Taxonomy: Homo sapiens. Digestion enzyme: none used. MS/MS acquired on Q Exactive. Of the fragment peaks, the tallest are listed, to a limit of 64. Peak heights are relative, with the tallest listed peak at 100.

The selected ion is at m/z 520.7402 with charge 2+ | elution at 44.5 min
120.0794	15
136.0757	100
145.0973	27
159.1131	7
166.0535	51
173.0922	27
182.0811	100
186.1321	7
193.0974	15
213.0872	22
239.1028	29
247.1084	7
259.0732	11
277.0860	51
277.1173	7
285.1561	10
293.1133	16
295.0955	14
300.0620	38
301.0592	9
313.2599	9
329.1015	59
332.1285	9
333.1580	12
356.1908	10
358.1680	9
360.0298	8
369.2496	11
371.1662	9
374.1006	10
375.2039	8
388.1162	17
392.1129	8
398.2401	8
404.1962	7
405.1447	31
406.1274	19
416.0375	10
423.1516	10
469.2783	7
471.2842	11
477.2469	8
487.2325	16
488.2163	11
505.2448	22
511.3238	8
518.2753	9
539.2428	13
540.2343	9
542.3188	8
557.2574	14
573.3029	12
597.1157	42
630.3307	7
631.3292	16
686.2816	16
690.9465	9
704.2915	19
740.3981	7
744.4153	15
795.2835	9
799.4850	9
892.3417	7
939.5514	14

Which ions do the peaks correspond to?
166.05 → y1
295.10 → y2
423.15 → y3
173.09 → b2
358.17 → b4
505.24 → b5
277.09 → y2-H2O
405.14 → y3-H2O
406.13 → y3-NH3
487.23 → b5-H2O
488.22 → b5-NH3
145.10 → a2
477.25 → a5
333.16 → internal ANF
375.20 → internal NFI
120.08 → immonium F

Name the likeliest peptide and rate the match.
* TAANFIQEM[Oxidation]: 99%

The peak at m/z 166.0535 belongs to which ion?
The signal at m/z 166.0535 is annotated y1: the last residue (M), charge 1+.

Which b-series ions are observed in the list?
b2, b4 and b5.